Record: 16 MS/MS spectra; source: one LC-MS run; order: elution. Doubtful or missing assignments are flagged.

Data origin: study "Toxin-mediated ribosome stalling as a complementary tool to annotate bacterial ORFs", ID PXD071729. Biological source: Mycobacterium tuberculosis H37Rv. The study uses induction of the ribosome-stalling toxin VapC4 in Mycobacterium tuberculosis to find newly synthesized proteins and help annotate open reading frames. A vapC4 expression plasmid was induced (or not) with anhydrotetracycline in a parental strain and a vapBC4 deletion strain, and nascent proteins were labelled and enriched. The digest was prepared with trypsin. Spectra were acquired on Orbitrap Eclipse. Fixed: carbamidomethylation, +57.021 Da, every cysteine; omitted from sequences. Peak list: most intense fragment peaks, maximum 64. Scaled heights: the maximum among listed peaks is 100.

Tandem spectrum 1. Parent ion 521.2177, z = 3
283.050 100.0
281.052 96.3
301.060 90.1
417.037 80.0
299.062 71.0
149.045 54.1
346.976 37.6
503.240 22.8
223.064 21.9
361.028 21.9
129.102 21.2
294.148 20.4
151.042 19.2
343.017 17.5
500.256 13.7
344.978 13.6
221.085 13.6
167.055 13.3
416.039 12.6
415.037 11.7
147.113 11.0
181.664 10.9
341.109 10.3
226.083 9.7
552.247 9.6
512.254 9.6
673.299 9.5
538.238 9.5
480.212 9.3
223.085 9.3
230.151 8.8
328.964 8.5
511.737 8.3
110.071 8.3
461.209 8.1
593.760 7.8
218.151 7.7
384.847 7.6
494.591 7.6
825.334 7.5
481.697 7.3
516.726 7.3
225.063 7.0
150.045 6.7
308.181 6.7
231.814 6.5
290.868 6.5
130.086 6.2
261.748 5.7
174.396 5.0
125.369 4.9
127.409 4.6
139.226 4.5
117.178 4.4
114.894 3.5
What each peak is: {"y1": 147.113, "y2": 294.148, "y4": 480.212, "y8": 825.334, "y9++": 481.697, "y10++": 538.238, "y1-H2O": 129.102, "y1-NH3": 130.086, "y2-CH4SO": 230.151, "y11-NH3++": 593.760, "b2-H2O": 226.083, "b3-H2O": 341.109, "immonium H": 110.071}
Possible sequences:
1) ENDQLHGCGAADM[+15.9949]K [0.90]

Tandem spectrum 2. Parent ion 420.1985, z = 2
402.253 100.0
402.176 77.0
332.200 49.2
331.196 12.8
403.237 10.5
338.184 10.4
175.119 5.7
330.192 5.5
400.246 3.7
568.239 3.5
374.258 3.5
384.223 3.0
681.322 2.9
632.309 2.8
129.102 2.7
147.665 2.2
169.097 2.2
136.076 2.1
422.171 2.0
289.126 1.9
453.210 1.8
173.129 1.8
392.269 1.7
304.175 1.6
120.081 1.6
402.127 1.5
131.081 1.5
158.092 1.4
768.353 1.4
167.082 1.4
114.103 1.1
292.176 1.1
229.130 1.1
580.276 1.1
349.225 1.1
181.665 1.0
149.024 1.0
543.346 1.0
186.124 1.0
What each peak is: {"y1": 175.119, "y2": 338.184, "y3": 453.210, "y4": 568.239, "y5": 681.322, "y6": 768.353, "y1-NH3": 158.092, "a2": 131.081, "immonium Y": 136.076}
Possible sequences:
1) ASLDDYR [0.90]

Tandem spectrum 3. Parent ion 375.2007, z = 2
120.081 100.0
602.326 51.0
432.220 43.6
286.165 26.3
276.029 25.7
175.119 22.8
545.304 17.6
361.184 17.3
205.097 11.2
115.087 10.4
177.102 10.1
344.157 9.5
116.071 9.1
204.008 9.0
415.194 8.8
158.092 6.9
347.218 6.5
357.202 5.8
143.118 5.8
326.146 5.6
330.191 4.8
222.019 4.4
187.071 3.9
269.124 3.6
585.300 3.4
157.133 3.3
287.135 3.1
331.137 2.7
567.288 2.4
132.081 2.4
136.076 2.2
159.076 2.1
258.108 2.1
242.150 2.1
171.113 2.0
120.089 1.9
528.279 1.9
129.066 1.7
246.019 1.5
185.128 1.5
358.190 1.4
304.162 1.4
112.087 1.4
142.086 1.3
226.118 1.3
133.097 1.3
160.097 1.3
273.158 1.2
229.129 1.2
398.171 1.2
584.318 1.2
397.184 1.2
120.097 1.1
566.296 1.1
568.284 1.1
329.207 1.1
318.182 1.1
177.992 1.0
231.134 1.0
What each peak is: {"y1": 175.119, "y2": 304.162, "y3": 361.184, "y4": 432.220, "y5": 545.304, "y5++": 273.158, "y6": 602.326, "b2": 205.097, "b3": 318.182, "y1-NH3": 158.092, "y2-NH3": 287.135, "y3-NH3": 344.157, "y4-NH3": 415.194, "y5-NH3": 528.279, "y6-H2O": 584.318, "y6-NH3": 585.300, "a2": 177.102, "AG internal": 129.066, "GL-CO internal": 143.118, "LA-CO internal": 157.133, "GE-CO internal": 159.076, "GL internal": 171.113, "LA internal": 185.128, "GE internal": 187.071, "GLA internal": 242.150, "AGE internal": 258.108, "immonium R-NH3": 112.087, "immonium F": 120.081}
Possible sequences:
1) FGLAGER [0.99]

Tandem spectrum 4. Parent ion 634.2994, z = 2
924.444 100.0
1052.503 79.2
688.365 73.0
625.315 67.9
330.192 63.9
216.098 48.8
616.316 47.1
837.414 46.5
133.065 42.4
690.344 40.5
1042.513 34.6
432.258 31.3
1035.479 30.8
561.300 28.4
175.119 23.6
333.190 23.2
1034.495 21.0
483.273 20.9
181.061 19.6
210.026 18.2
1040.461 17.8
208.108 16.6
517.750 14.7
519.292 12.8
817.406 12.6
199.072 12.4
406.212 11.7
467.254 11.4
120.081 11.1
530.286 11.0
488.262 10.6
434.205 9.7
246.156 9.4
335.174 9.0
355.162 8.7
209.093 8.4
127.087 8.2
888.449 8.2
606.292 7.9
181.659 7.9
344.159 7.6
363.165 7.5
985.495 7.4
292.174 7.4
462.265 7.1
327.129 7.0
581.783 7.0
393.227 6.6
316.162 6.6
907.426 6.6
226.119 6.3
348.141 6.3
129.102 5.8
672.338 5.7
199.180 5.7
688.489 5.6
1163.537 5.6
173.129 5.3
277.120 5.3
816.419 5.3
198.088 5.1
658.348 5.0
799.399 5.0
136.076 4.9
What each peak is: {"y1": 175.119, "y2": 246.156, "y3": 333.190, "y4": 432.258, "y5": 561.300, "y6": 690.344, "y7": 837.414, "y8": 924.444, "y9": 1052.503, "b2": 216.098, "b3": 344.159, "y6-H2O": 672.338, "y8-NH3": 907.426, "y9-H2O": 1034.495, "y9-NH3": 1035.479, "y9-H2O++": 517.750, "y10-NH3": 1163.537, "y10-H2O++": 581.783, "b2-H2O": 198.088, "b2-NH3": 199.072, "b3-NH3": 327.129, "a3": 316.162, "FE internal": 277.120, "QSF internal": 363.165, "immonium F": 120.081}
Possible sequences:
1) SQQSFEEVSAR [0.99]

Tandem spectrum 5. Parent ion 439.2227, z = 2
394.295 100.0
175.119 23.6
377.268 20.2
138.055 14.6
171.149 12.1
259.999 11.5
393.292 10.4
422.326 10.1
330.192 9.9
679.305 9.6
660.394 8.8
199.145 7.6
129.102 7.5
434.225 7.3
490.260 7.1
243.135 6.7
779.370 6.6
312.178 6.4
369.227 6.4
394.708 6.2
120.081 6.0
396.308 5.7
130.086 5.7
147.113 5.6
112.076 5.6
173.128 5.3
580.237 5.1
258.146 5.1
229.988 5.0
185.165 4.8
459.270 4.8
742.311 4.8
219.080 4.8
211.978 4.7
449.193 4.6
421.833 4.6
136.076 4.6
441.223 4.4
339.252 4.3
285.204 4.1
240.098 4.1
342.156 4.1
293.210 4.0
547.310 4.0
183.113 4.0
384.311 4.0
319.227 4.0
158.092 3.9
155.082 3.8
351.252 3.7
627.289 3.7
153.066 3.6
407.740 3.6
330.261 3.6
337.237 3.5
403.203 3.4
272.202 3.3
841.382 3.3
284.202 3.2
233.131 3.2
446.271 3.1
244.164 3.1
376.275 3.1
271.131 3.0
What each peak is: {"y1": 175.119, "y4": 449.193, "y5": 580.237, "y6": 679.305, "b2": 199.145, "y1-NH3": 158.092, "a2": 171.149}
Possible sequences:
1) VVVMGCGR [0.90]
Apparently also in the isolation window: MSQQVDADEHR, charge 3, m/z 439.20; its peaks: b2 219.080, y2 312.178, y3 441.223, y5 627.289, y6 742.311, y7 841.382

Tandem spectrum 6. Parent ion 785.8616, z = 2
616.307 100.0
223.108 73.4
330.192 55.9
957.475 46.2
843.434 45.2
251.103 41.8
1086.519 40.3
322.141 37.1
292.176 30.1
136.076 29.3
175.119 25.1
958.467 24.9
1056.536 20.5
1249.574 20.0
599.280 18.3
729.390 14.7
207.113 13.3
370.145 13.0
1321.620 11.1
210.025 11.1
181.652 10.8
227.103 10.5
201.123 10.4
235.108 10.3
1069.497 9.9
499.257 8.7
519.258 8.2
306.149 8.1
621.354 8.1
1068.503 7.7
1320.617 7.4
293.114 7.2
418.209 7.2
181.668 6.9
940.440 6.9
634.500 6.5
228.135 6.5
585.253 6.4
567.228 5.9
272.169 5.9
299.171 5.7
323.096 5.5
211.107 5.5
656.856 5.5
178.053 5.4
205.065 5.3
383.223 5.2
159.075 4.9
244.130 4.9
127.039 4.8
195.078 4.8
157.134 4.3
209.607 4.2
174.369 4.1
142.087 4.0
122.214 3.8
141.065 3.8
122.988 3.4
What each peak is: {"y1": 175.119, "y3": 418.209, "y4": 519.258, "y5": 616.307, "y6": 729.390, "y8": 843.434, "y9": 957.475, "y10": 1086.519, "y11": 1249.574, "y12": 1320.617, "b2": 251.103, "b3": 322.141, "y5-NH3": 599.280, "y9-NH3": 940.440, "y10-H2O": 1068.503, "y10-NH3": 1069.497, "a2": 223.108, "YA-CO internal": 207.113, "GGL internal": 228.135, "YA internal": 235.108, "YE internal": 293.114, "immonium Y": 136.076, "y12 M+1": 1321.620}
Possible sequences:
1) SYAYENGGLPTNER [0.99]

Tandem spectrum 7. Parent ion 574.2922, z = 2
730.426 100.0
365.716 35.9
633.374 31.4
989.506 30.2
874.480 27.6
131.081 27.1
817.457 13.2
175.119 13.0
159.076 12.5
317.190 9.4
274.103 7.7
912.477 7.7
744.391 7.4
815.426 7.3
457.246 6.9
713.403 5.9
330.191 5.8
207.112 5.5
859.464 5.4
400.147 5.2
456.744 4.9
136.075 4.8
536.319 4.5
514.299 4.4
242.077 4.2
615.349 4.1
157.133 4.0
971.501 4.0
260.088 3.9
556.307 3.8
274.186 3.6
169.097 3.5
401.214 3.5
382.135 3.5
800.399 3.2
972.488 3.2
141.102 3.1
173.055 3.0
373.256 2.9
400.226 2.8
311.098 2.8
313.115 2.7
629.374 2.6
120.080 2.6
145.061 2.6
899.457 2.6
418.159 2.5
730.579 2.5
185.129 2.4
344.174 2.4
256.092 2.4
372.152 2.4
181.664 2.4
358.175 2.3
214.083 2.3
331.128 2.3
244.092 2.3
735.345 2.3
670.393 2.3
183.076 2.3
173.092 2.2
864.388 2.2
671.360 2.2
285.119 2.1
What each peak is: {"y1": 175.119, "y2": 274.186, "y3": 373.256, "y4": 536.319, "y5": 633.374, "y5++": 317.190, "y6": 730.426, "y6++": 365.716, "y7": 817.457, "y8": 874.480, "y9": 989.506, "b2": 159.076, "b3": 274.103, "b4": 331.128, "b5": 418.159, "y6-NH3": 713.403, "y7-H2O++": 400.226, "y9-H2O": 971.501, "b3-H2O": 256.092, "b4-H2O": 313.115, "b5-H2O": 400.147, "a2": 131.081, "GS internal": 145.061, "DG internal": 173.055, "DGS-H2O internal": 242.077, "ADG internal": 244.092, "DGS internal": 260.088, "PPY internal": 358.175, "PPYV internal": 457.246, "immonium Y": 136.075}
Possible sequences:
1) SADGSPPYVVR [0.99]
Apparently also in the isolation window: AYPAETLPER, charge 2, m/z 573.79; its peaks: y3 401.214, y4 514.299, y5 615.349, y6 744.391, y7 815.426, y8 912.477

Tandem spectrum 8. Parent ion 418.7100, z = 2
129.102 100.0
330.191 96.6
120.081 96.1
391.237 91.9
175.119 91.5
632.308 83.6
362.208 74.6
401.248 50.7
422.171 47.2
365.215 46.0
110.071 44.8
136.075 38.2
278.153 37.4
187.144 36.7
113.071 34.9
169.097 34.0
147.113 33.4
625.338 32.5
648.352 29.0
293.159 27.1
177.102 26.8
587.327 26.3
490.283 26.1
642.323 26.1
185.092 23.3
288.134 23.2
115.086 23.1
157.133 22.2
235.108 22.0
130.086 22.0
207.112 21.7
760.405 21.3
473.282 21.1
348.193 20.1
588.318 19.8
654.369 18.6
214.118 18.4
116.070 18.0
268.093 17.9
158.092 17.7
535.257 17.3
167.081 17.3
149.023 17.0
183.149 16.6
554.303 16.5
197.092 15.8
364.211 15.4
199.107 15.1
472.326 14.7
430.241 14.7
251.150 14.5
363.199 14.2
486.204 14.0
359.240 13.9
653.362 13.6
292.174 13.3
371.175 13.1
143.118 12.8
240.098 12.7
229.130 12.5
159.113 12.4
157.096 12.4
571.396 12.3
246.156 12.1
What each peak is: {"y1": 175.119, "y2": 246.156, "y3": 359.240, "y4": 490.283, "y6": 648.352, "y1-NH3": 158.092, "y2-NH3": 229.130}
Possible sequences:
1) GMSAMLAR [0.90]
Apparently also in the isolation window: VNPSVKPICDK, charge 3, m/z 419.56; its peaks: y1 147.113, b2 214.118, y3 422.171, y4 535.257, y5 632.308, y6 760.405

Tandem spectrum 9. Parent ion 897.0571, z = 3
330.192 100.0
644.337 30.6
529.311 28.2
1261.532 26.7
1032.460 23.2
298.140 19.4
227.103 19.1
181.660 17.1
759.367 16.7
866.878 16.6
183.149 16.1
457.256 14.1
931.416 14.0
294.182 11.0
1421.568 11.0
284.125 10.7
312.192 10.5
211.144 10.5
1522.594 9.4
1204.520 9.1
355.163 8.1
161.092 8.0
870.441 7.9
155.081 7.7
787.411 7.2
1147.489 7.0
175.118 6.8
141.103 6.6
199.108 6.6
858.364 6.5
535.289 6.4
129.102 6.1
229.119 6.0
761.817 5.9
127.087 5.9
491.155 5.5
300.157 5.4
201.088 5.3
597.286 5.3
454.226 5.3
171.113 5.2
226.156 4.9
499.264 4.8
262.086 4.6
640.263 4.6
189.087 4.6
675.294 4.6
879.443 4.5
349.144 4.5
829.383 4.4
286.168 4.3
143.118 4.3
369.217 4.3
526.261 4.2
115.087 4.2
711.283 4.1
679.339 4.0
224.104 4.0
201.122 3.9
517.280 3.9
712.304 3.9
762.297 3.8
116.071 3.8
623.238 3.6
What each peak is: {"y4": 529.311, "y5": 644.337, "y6": 759.367, "y8": 931.416, "y9": 1032.460, "y10": 1147.489, "y11": 1204.520, "y12": 1261.532, "y13": 1421.568, "y13++": 711.283, "y14": 1522.594, "y14++": 761.817, "y16++": 866.878, "b2": 189.087, "y16-NH3++": 858.364, "b7-H2O": 640.263, "a2": 161.092, "GPE internal": 284.125, "PLT-H2O internal": 294.182, "PEA internal": 298.140, "EAV internal": 300.157, "PLT internal": 312.192, "GPEA internal": 355.163, "PEAVEA internal": 597.286}
Possible sequences:
1) TSDGPEAVEAPLTCGGDTGDDDRPKE [0.90]

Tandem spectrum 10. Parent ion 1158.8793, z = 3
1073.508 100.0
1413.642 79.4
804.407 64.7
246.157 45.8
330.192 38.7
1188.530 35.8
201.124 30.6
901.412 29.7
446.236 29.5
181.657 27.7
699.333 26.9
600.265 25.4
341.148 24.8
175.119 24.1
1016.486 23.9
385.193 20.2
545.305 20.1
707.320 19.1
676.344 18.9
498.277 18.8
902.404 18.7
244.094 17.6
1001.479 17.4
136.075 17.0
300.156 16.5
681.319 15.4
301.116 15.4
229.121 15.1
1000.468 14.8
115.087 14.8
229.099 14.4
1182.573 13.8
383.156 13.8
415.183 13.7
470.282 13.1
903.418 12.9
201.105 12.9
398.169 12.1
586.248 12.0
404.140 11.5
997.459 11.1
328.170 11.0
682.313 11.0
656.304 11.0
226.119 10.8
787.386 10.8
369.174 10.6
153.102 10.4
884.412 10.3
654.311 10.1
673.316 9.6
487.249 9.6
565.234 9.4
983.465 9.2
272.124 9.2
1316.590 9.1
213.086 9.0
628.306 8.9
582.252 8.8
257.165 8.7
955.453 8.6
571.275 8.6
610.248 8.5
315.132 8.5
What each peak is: {"y1": 175.119, "y2": 246.157, "y4": 446.236, "y5": 545.305, "y6": 676.344, "y7": 804.407, "y9": 1016.486, "y10": 1073.508, "y11": 1188.530, "y12": 1316.590, "y13": 1413.642, "y13++": 707.320, "b2": 229.121, "b3": 300.156, "b4": 415.183, "b6": 600.265, "b7": 699.333, "y7-NH3": 787.386, "y8-H2O": 901.412, "y8-NH3": 902.404, "b6-H2O": 582.252, "b7-H2O": 681.319, "b7-NH3": 682.313, "a2": 201.124, "PM-CO internal": 201.105, "PD internal": 213.086, "PQ internal": 226.119, "PM internal": 229.099, "DQ internal": 244.094, "AEA internal": 272.124, "DQG internal": 301.116, "ADQ internal": 315.132, "VPM internal": 328.170, "PQD internal": 341.148, "GVPM internal": 385.193, "PQDG internal": 398.169, "SSND internal": 404.140, "PMVGI internal": 498.277, "PQDGPD internal": 610.248, "immonium Y": 136.075}
Possible sequences:
1) DLADQGVPMVGISSNDVVTYPQDGPDQMVAEAR [0.99]

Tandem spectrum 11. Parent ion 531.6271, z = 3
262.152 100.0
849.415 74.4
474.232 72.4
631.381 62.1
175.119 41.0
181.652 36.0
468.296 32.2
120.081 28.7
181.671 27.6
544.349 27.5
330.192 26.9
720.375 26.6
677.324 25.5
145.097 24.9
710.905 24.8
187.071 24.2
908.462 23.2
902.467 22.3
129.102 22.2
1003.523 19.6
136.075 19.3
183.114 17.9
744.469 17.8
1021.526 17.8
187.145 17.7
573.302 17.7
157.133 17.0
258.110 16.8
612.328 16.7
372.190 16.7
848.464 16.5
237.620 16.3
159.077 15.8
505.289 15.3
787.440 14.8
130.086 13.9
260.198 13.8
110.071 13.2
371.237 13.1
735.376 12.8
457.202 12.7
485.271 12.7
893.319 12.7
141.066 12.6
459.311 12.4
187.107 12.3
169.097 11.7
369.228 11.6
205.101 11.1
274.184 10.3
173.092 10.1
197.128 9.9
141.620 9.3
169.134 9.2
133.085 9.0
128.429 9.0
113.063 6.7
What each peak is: {"y2": 260.198, "y5": 544.349, "y6": 631.381, "y7": 744.469, "y12++": 710.905, "b2": 173.092, "b6": 720.375, "b7": 849.415, "y1-H2O": 129.102, "y1-NH3": 130.086, "y3-NH3": 371.237, "a2": 145.097, "SGVQ internal": 372.190, "immonium Y": 136.075}
Possible sequences:
1) TALRDYELSGVQIK [0.90]

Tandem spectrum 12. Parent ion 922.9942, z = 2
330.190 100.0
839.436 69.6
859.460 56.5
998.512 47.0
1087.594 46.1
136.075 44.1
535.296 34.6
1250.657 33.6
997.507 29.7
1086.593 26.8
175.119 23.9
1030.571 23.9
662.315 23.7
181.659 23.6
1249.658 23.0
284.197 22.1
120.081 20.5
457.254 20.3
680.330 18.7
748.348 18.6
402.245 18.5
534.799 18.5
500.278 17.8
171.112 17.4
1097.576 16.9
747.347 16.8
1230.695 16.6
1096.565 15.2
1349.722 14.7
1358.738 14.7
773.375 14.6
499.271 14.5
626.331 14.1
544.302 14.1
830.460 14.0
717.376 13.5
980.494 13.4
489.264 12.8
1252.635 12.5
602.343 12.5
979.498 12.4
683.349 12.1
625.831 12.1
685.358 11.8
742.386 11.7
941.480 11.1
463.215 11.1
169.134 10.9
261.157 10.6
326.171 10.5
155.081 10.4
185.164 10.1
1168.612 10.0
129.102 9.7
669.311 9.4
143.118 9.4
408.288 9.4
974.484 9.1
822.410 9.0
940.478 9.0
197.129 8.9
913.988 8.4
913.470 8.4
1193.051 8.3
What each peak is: {"y4": 489.264, "y5": 602.343, "y6": 717.376, "y7": 830.460, "y9": 1030.571, "y11": 1230.695, "y13": 1358.738, "y1-H2O": 129.102, "y16-NH3++": 822.410, "b11-H2O": 997.507, "b11-NH3": 998.512, "precursor-H2O++": 913.988}
Possible sequences:
1) IANGMGATVTVLDINIDK [0.90]
Apparently also in the isolation window: IPLPGPGPGQTAYVFTAVGTPGPADVQR, charge 3, m/z 921.82; its peaks: y1 175.119, y3 402.245, y6 685.358, y8 839.436, y9 940.478, b12 1086.593, y11 1096.565, b13 1249.658

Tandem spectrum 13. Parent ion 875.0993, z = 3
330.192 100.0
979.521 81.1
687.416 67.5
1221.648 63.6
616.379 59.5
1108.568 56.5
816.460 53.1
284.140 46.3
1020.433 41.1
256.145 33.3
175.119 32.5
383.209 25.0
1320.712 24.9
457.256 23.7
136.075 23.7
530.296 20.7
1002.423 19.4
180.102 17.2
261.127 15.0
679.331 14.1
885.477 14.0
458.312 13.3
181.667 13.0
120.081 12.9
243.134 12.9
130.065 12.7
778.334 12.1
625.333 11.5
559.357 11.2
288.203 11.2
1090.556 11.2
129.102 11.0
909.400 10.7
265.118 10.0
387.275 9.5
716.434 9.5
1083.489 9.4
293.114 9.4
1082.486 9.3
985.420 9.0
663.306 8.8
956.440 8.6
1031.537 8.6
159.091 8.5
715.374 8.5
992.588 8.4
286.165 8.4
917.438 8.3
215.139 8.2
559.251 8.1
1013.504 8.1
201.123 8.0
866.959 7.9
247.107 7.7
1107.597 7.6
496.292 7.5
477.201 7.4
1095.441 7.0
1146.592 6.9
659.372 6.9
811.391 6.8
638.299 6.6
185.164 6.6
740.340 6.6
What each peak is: {"y1": 175.119, "y2": 288.203, "y3": 387.275, "y4": 458.312, "y5": 559.357, "y6": 616.379, "y7": 687.416, "y8": 816.460, "y9": 979.521, "y10": 1108.568, "y11": 1221.648, "y12": 1320.712, "b2": 261.127, "b4": 477.201, "b6": 663.306, "b7": 778.334, "b10": 1020.433, "y10-H2O": 1090.556, "b10-CH4SO": 956.440, "b10-H2O": 1002.423, "LE-CO internal": 215.139, "LE internal": 243.134, "PW-CO internal": 256.145, "EY-CO internal": 265.118, "PW internal": 284.140, "EY internal": 293.114, "PWV internal": 383.209, "PWVL internal": 496.292, "PWVLE internal": 625.333, "immonium Y": 136.075, "immonium W": 159.091}
Possible sequences:
1) LM[+15.9949]SESVDGGQPWVLEYEAGTAVIR [0.99]

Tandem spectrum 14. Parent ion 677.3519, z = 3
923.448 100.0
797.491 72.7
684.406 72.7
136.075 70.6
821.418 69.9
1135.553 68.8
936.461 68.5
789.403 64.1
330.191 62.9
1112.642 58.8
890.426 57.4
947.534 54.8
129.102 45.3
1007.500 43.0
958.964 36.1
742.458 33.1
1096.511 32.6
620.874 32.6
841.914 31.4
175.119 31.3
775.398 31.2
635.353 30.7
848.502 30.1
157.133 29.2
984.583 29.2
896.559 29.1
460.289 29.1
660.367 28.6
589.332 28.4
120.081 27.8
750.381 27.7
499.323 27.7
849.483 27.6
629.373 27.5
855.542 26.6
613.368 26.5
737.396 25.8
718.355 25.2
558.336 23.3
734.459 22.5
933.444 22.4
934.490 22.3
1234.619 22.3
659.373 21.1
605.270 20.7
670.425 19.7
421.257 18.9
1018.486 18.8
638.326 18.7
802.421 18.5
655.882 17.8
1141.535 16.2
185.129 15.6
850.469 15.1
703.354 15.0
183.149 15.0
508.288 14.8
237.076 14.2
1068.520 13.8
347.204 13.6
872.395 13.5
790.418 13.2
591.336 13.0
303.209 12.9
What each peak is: {"y1": 175.119, "y13++": 750.381, "b2": 185.129, "a2": 157.133, "immonium F": 120.081, "immonium Y": 136.075}
Possible sequences:
1) IAAFGAYVVAYDPYVSPAR [0.60]
Apparently also in the isolation window: IKQEILAGIGGVR, charge 2, m/z 677.41; its peaks: y6 558.336, y7 629.373, y8 742.458, y9 855.542, y10 984.583, y11 1112.642

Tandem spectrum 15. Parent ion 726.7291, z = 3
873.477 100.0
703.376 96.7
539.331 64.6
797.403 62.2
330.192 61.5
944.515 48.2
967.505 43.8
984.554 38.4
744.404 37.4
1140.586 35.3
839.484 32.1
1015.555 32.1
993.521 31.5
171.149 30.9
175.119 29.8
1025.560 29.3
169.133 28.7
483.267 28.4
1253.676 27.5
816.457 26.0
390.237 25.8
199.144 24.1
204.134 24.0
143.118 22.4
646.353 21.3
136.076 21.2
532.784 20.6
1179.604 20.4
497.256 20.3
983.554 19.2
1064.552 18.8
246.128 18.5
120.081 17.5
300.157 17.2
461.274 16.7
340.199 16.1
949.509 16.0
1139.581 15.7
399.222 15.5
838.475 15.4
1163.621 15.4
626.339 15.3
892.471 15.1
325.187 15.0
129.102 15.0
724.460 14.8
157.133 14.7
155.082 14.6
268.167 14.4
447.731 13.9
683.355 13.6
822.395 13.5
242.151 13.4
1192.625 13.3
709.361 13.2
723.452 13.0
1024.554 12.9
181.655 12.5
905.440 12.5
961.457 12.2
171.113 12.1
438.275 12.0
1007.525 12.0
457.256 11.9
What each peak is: {"y2": 204.134, "y4": 390.237, "y5": 461.274, "y7": 646.353, "y8": 703.376, "y9": 816.457, "y10": 873.477, "y11": 944.515, "y12": 1015.555, "b2": 171.113, "b3": 268.167, "b4": 325.187, "b5": 438.275, "b8": 683.355, "b12": 967.505, "b13": 1064.552, "b14": 1163.621, "y1-H2O": 129.102, "y15-NH3++": 626.339, "b11-H2O": 892.471, "a2": 143.118, "VAA internal": 242.151}
Possible sequences:
1) GLPGLGGMLGGGPVAAGLGNAASVGK [0.99]

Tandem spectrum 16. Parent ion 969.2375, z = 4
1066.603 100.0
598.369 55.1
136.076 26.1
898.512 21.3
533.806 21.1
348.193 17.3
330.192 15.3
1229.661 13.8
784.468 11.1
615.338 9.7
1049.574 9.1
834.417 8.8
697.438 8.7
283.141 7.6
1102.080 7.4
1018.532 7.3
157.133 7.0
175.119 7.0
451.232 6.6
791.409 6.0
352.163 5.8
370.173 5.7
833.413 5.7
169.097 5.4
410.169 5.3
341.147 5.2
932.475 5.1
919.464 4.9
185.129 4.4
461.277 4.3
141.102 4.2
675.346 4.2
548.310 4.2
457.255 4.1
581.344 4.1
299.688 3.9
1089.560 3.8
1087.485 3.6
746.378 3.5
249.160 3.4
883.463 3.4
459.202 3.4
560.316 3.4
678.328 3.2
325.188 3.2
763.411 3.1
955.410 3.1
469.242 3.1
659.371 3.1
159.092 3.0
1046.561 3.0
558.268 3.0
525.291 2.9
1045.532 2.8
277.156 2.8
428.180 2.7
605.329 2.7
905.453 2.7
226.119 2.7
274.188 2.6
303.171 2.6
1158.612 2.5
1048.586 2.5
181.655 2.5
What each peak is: {"y1": 175.119, "y2": 274.188, "y5": 598.369, "y5++": 299.688, "y6": 697.438, "y7": 784.468, "y8": 898.512, "y10": 1066.603, "y10++": 533.806, "y11": 1229.661, "y11++": 615.338, "b2": 185.129, "b3": 348.193, "b4": 461.277, "b5": 548.310, "b6": 605.329, "b7": 791.409, "b8": 919.464, "b9": 1018.532, "y5-NH3": 581.344, "y10-H2O": 1048.586, "y10-NH3": 1049.574, "y10-NH3++": 525.291, "a2": 157.133, "a7": 763.411, "PA-CO internal": 141.102, "PA internal": 169.097, "PQ internal": 226.119, "IY-CO internal": 249.160, "IY internal": 277.156, "PAN internal": 283.141, "VPQ internal": 325.188, "PDQ internal": 341.147, "PANS internal": 370.173, "PDQS internal": 428.180, "SGWQ internal": 459.202, "PANSV internal": 469.242, "immonium Y": 136.076, "immonium W": 159.092}
Possible sequences:
1) AIYLSGWQVAGDANLSGHTYPDQSLYPANSVPQVVR [0.90]